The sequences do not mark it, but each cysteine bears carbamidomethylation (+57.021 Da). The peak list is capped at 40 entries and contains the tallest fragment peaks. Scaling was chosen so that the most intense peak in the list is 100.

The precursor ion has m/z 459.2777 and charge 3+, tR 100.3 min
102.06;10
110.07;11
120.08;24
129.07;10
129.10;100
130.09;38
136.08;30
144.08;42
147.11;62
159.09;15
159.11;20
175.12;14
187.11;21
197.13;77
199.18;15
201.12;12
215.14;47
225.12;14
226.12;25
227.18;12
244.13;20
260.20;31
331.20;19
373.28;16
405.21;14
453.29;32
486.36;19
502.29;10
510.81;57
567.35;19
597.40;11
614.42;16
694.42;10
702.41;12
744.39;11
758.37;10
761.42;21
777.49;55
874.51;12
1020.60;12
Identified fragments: y1 (147.11), y2 (260.20), y3 (373.28), y4 (486.36), y5 (614.42), y6 (777.49), y7^2+ (453.29), y8 (1020.60), y8^2+ (510.81), y9^2+ (567.35), y1-H2O (129.10), y1-NH3 (130.09), y5-NH3 (597.40), y8-NH3^2+ (502.29), b2-H2O (225.12), b6-H2O (744.39), a1 (102.06), a2 (215.14), internal LI-CO (199.18), internal LI (227.18), internal DK (244.13), internal YQL (405.21), imm(Y) (136.08)
Best match: ELIDKYQLLIK (0.99)
Precursor error: -0.7 ppm
Explained intensity: 65%
Bond coverage: 9 of 10
Protein match: Desmocollin-2 (Dsc2, P55292)
Taxon: Mus musculus

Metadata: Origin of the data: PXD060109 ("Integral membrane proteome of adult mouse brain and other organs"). Source organism: Mus musculus. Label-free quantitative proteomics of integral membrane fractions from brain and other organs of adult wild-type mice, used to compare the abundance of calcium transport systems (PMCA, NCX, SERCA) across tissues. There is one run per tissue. Experimental condition: genotype: wild type; material: intestine; extract: integral membrane fraction (carbonate-extracted); time: adult. Digested with trypsin.